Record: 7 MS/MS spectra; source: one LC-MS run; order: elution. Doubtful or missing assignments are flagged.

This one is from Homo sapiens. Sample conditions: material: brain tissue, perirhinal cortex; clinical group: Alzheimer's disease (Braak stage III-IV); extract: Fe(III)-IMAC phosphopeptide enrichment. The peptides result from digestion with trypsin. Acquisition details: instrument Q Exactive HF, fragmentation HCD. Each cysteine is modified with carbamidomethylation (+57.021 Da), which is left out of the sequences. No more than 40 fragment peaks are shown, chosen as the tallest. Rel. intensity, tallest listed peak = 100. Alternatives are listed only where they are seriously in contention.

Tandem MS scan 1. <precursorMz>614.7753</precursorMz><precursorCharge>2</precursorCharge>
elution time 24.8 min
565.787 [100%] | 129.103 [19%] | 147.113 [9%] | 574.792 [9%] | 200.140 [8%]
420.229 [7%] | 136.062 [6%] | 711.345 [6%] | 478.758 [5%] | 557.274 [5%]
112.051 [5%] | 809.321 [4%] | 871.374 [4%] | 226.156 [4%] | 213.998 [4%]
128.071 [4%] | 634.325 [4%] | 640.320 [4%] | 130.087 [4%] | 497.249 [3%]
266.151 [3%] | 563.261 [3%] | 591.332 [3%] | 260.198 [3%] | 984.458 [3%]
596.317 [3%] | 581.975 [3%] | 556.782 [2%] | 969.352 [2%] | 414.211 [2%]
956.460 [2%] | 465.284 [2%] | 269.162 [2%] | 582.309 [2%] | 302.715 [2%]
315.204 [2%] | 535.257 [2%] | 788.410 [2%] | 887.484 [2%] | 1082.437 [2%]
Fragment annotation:
147.113  y1 +K
260.198  y2 +L
420.229  y3 +C
535.257  y4 +D
634.325  y5 +V
414.211  b3 +RQE
809.321  b6 +T(ph)VD
969.352  b7 +C
1082.437  b8 +L
129.103  y1-H2O
130.087  y1-NH3
497.249  b4-H3PO4
596.317  b5-H3PO4
711.345  b6-H3PO4
871.374  b7-H3PO4
984.458  b8-H3PO4
565.787  p-H3PO4^2
Interpretation: RQET(ph)VDCLK, probability 99%
Molecular formula: C46H82N15O20PS; Monoisotopic mass: 1227.5319 Da; Peptide ends: one end was not made by the enzyme

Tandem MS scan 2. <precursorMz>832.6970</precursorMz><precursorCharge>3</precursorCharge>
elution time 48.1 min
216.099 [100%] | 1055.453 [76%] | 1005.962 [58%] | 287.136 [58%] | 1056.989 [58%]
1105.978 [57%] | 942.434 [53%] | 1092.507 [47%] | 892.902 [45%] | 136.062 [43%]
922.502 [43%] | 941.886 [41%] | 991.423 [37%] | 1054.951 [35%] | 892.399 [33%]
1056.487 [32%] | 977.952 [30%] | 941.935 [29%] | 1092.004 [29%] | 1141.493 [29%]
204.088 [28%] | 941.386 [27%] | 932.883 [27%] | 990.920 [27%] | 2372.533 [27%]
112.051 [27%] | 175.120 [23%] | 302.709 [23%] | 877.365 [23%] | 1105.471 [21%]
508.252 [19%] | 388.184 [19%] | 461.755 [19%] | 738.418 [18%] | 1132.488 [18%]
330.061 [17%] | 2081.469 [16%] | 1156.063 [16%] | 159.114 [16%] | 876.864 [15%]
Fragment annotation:
175.120  y1 +R
876.864  y16^2
941.386  y17^2 +E
990.920  y18^2 +V
1054.951  y20^2 +GA
1105.471  y21^2 +T
216.099  b2 +TN
287.136  b3 +A
388.184  b4 +T
892.399  y17-H3PO4^2
941.935  y18-H3PO4^2
1005.962  y20-H3PO4^2
1056.487  y21-H3PO4^2
1092.004  y22-H3PO4^2
1132.488  y22-NH3^2
877.365  y16^2 13C
892.902  y17-H3PO4^2 13C
941.886  y17^2 13C
942.434  y18-H3PO4^2 13C
991.423  y18^2 13C
1055.453  y20^2 13C
1056.989  y21-H3PO4^2 13C
1092.507  y22-H3PO4^2 13C
Interpretation: TNATGAVESTSQAGDRGSVS(ph)SYDR, probability 35%; alternatively TNATGAVESTSQAGDRGSVSS(ph)YDR, probability 20%; alternatively TNATGAVESTSQAGDRGS(ph)VSSYDR, probability 15%; alternatively TNATGAVES(ph)TSQAGDRGSVSSYDR, probability 5%

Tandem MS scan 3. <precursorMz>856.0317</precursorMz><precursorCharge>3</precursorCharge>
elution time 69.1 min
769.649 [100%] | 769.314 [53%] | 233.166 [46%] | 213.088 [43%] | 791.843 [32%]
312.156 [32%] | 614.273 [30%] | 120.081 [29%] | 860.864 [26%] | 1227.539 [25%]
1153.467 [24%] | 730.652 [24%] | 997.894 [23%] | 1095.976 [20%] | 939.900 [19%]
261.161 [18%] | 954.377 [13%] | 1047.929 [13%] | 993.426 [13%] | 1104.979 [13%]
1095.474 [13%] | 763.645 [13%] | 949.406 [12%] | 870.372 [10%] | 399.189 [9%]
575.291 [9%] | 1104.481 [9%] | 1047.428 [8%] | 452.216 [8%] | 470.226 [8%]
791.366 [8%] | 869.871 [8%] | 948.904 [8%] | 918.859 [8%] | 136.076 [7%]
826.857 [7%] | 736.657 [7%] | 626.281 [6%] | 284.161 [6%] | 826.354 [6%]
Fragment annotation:
575.291  y7
791.366  y9 +SE
993.426  y11 +SD
1227.539  y13 +PH
614.273  y13^2
791.843  y16^2 +PEE
918.859  y18^2 +SS(ph)
954.377  y19^2 +A
997.894  y20^2 +S
1047.428  y21^2 +V
1153.467  y23^2 +PD
769.314  y23^3
261.161  b2 +FL
826.354  y17-H3PO4^2
869.871  y18-H3PO4^2
948.904  y20-H3PO4^2
1104.481  y23-H3PO4^2
233.166  a2
213.088  internal PD
312.156  internal PDV
399.189  internal PDVS
470.226  internal PDVSA
120.081  imm. F
769.649  y23^3 13C
826.857  y17-H3PO4^2 13C
870.372  y18-H3PO4^2 13C
949.406  y20-H3PO4^2 13C
1047.929  y21^2 13C
1104.979  y23-H3PO4^2 13C
Interpretation: FLPDVSASS(ph)PEEPHSDSEGAGSGAR, probability 85%
Molecular formula: C103H157N30O45P; Monoisotopic mass: 2565.0657 Da; Species: Homo sapiens

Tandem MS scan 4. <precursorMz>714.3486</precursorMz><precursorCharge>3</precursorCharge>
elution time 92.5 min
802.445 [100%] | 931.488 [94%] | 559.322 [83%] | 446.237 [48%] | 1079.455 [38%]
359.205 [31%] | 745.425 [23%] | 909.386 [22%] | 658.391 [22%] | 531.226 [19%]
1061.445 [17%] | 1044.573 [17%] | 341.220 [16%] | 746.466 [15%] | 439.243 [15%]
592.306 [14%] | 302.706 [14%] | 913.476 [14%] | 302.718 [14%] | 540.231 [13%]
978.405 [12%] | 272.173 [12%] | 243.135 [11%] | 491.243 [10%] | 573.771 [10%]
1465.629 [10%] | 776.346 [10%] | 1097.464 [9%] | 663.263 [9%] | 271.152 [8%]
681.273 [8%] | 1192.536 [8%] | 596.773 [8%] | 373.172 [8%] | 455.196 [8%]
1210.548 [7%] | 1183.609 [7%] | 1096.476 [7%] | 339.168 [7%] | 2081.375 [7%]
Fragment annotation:
272.173  y2 +PR
359.205  y3 +S
446.237  y4 +S
559.322  y5 +I
658.391  y6 +V
745.425  y7 +S
802.445  y8 +G
931.488  y9 +E
1044.573  y10 +I
271.152  b2 +RN
681.273  b6
909.386  b8 +LD
455.196  b8^2
1097.464  b10 +ST
1210.548  b11 +I
913.476  y9-H2O
439.243  b4-H3PO4
663.263  b6-H2O
776.346  b7-H2O
978.405  b9-H2O
1079.455  b10-H2O
540.231  b10-H2O^2
1192.536  b11-H2O
596.773  b11-H2O^2
1465.629  b14-H2O
243.135  internal IE
373.172  internal GSLD
Interpretation: RNS(ph)VGSLDSTIEGSVISSPR, probability 98%
Molecular formula: C84H146N27O36P; Monoisotopic mass: 2140.0161 Da; Species: Homo sapiens

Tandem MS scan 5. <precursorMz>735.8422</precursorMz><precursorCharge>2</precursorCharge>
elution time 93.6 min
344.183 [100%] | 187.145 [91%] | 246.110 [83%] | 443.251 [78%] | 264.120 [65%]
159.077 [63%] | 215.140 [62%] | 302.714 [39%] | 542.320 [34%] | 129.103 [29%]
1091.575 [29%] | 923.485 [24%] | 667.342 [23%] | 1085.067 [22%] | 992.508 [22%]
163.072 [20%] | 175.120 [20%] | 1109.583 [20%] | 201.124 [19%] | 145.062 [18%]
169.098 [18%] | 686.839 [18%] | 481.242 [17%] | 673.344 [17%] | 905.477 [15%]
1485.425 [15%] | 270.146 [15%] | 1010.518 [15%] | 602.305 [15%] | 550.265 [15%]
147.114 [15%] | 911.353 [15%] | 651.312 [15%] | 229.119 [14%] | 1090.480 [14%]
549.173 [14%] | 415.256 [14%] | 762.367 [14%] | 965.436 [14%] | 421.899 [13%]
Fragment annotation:
163.072  y2 +GS
264.120  y3 +T
762.367  y8
215.140  b2 +TL
344.183  b3 +E
443.251  b4 +V
542.320  b5 +V
145.062  y2-H2O
246.110  y3-H2O
911.353  y9-H2O
923.485  b9-H3PO4
1010.518  b10-H3PO4
1090.480  b10-H2O
1109.583  b11-H3PO4
187.145  a2
415.256  a4
159.077  internal TG
201.124  internal VT
229.119  internal EV
Interpretation: TLEVVS(ph)PSQSVTGS, probability 95%; alternatively TLEVVSPS(ph)QSVTGS, probability 5%
Molecular formula: C58H100N15O27P; Monoisotopic mass: 1469.6651 Da; Species: Homo sapiens; Peptide ends: one end was not made by the enzyme

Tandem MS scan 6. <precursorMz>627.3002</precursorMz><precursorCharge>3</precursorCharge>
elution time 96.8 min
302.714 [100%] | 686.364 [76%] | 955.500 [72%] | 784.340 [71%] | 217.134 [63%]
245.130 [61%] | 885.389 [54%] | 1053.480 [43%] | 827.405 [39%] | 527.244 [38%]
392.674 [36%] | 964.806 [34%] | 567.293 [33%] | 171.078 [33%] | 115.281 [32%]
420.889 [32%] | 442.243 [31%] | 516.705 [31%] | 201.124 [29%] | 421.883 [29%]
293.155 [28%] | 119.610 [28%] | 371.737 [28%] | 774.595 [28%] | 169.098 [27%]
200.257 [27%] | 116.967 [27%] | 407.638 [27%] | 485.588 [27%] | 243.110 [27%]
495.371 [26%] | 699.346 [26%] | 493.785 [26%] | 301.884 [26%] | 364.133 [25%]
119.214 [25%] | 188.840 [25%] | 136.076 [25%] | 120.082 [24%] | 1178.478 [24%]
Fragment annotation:
784.340  y6
392.674  y6^2
885.389  y7 +T
1053.480  y9 +PA
527.244  y9^2
245.130  b2 +PF
699.346  b7
827.405  b8 +Q
442.243  y4-H3PO4
686.364  y6-H3PO4
955.500  y9-H3PO4
567.293  b6-H2O
217.134  a2
169.098  internal PA
243.110  internal NQ
120.082  imm. F
Interpretation: PFPGSVNQPATPFS(ph)PTR, probability 60%; alternatively PFPGSVNQPATPFSPT(ph)R, probability 30%
Species: Homo sapiens

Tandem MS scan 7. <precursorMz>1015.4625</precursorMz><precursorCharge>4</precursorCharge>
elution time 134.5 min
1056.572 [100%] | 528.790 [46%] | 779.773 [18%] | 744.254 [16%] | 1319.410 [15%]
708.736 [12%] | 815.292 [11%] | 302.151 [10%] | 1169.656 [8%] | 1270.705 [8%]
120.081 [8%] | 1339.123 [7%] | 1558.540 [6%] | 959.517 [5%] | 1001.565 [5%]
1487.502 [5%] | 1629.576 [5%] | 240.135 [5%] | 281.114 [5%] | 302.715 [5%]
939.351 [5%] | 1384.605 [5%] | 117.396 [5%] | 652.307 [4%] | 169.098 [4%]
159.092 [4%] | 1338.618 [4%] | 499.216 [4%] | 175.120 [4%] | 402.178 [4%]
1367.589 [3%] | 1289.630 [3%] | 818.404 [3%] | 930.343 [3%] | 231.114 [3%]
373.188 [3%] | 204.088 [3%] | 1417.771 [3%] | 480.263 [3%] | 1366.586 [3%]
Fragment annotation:
175.120  y1 +R
1001.565  y9
818.404  y15^2
652.307  b7
1384.605  b15
1366.586  b15-H2O
159.092  imm. W
1367.589  b15-H2O 13C
Interpretation: DSAAGHLPGSESSSTPGN(deam)GATPEEWPALADS(ph)PTTLTEALR, probability 55%